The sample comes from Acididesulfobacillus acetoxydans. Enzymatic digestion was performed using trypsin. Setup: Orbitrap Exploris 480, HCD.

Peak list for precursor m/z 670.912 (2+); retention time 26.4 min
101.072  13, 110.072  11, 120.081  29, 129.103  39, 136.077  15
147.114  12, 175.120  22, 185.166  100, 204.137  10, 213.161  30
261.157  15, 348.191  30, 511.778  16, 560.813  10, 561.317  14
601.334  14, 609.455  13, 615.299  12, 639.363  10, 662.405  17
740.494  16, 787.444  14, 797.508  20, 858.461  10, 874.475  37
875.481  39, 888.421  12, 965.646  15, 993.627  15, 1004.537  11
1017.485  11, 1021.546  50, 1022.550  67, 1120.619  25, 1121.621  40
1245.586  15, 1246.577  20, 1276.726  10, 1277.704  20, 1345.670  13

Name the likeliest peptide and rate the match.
{"RILLLMGPVSGGK": 0.99}

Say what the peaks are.
y1-H2O 129.103
y1 147.114
y2 204.137
y3 261.157
y4 348.191
y7 601.334
b5 609.455
prec-NH3(2+) 662.405
b6 740.494
b7 797.508
a9 965.646
b9 993.627

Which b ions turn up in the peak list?
b5, b6, b7 and b9.